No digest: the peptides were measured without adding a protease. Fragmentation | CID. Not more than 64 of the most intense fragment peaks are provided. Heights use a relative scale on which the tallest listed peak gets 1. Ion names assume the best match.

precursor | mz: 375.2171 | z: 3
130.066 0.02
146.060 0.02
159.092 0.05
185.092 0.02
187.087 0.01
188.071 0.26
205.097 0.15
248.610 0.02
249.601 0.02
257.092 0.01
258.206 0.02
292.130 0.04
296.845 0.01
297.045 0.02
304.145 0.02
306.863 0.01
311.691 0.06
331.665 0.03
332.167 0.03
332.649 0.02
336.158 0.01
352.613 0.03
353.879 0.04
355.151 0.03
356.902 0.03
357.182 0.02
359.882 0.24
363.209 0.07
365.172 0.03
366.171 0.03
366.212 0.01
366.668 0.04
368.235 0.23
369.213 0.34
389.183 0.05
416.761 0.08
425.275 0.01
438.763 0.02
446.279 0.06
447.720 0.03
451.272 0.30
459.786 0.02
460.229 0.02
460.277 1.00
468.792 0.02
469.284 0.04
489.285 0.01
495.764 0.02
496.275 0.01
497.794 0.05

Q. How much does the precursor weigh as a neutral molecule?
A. Mass (neutral) 1122.629 Da, computed as (m/z − 1.00728) × 3.

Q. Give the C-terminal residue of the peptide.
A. Tryptophan, symbol W.

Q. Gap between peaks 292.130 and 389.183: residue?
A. Difference 97.053, in line with proline (P) (residue mass 97.053).

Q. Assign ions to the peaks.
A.
* 205.10 = y1 +W
* 292.13 = y2 +S
* 389.18 = y3 +P
* 311.69 = b5 2+
* 368.24 = b6 2+ +L
* 416.76 = b7 2+ +P
* 460.28 = b8 2+ +S
* 187.09 = y1-H2O
* 451.27 = b8-H2O 2+
* 369.21 = prec-H2O 3+
* 185.09 = PS internal
* 159.09 = imm(W)

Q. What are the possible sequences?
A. RVKTHLPSW - high

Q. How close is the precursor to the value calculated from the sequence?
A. The mass error is -0.3 ppm, as the calculated m/z is 375.2172.